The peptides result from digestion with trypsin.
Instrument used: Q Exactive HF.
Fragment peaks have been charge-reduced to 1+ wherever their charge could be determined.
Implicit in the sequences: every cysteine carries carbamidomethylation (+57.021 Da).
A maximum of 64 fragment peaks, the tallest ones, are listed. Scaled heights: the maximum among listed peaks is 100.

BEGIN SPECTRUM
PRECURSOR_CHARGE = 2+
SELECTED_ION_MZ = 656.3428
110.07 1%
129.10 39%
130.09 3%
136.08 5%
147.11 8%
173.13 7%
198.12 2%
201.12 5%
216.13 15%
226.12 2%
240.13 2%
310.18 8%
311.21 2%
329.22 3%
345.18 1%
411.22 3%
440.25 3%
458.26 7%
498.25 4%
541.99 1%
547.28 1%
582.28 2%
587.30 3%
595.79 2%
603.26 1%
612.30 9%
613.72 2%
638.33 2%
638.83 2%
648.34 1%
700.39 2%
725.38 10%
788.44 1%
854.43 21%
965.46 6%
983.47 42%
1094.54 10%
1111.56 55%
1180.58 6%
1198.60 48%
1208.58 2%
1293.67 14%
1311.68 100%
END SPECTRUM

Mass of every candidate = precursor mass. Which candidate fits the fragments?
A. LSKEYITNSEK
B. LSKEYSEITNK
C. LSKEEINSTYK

Selected: C, LSKEEINSTYK. Match counts for b and y ions: 8 for A, 8 for B and 15 for C.

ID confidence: 99%
What each peak is: 129.10 (y1-18), 130.09 (y1-17), 136.08 (immonium Y), 147.11 (y1), 173.13 (a2), 198.12 (internal-SK-18), 201.12 (b2), 216.13 (internal-SK), 310.18 (y2), 311.21 (b3-18), 329.22 (b3), 345.18 (internal-SKE), 411.22 (y3), 440.25 (b4-18), 458.26 (b4), 498.25 (y4), 547.28 (y9-18^2+), 587.30 (b5), 612.30 (y5), 700.39 (b6), 725.38 (y6), 854.43 (y7), 965.46 (y8-18), 983.47 (y8), 1094.54 (y9-17), 1111.56 (y9), 1180.58 (y10-18), 1198.60 (y10), 1311.68 (precursor)